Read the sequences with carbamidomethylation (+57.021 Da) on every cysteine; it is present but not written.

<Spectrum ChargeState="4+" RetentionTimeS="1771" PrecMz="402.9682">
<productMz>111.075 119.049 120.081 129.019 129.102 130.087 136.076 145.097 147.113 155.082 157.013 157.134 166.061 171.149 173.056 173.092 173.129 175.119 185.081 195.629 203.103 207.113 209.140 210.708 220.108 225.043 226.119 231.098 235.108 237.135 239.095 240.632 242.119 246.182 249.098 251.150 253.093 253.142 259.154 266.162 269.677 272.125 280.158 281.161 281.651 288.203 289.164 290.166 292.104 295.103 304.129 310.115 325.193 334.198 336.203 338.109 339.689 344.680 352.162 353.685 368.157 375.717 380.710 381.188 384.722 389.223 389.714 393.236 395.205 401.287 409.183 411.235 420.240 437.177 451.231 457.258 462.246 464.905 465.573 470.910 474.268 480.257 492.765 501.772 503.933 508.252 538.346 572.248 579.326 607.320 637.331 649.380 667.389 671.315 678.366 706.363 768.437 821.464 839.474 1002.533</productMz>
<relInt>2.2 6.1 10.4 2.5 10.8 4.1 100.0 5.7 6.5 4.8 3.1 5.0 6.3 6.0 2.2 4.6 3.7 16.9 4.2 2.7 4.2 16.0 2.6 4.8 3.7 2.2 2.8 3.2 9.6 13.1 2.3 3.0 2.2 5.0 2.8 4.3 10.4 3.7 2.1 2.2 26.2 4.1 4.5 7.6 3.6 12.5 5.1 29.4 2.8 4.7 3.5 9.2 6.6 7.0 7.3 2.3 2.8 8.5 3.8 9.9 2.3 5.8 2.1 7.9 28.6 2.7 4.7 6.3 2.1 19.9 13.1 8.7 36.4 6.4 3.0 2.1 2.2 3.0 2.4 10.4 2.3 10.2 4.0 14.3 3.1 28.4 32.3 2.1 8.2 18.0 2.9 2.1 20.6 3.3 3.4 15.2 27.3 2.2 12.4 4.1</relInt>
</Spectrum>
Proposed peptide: VVHDGVYATEHLLR (confidence 99%)
Chemical formula: C72H113N21O21; Cleavages seen: 13 of 13; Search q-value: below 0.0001; Source protein: Response regulator transcription factor (phhR, Q0K5I4); Protein positions: 29-42; Organism: Cupriavidus necator; Measured neutral mass: 1607.844 Da; Order taken from the database: none
Matched peaks:
* 136.08 = Imm-Y
* 145.10 = internal-AT-28
* 155.08 = internal-AT-18
* 171.15 = a2
* 173.06 = internal-DG
* 173.09 = internal-AT
* 175.12 = y1
* 203.10 = internal-TE-28
* 207.11 = internal-YA-28
* 209.14 = internal-VH-28
* 226.12 = b4(2+)
* 231.10 = internal-TE
* 235.11 = internal-YA
* 237.14 = internal-VH
* 251.15 = internal-HL
* 253.09 = internal-HD
* 269.68 = y4(2+)
* 272.13 = internal-DGV
* 288.20 = y2
* 310.12 = internal-HDG
* 325.19 = y5-18(2+)
* 334.20 = y5(2+)
* 336.20 = b3
* 352.16 = internal-VHD
* 368.16 = internal-TEH
* 375.72 = y6-18(2+)
* 384.72 = y6(2+)
* 401.29 = y3
* 409.18 = internal-VHDG
* 411.24 = y7-18(2+)
* 420.24 = y7(2+)
* 451.23 = b4
* 470.91 = y12(3+)
* 480.26 = a5
* 492.77 = y8-18(2+)
* 501.77 = y8(2+)
* 503.93 = y13(3+)
* 508.25 = b5
* 538.35 = y4
* 579.33 = a6
* 607.32 = b6
* 637.33 = y11(2+)
* 649.38 = y5-18
* 667.39 = y5
* 768.44 = y6
* 821.46 = y7-18
* 839.47 = y7
* 1002.53 = y8

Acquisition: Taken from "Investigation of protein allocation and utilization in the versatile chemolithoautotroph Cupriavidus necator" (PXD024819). Sample species: Cupriavidus necator H16. Recorded for this sample: strain: H16 (DSM 428); genome: GCA_000009285.2; material: whole cells; setting: chemostat steady state; medium: minimal medium, ammonium limitation (fructose carbon source); dilution rate: 0.20 per hour. Enzymatic digestion was performed using trypsin. Precursors were fragmented using HCD; instrument: Q Exactive HF.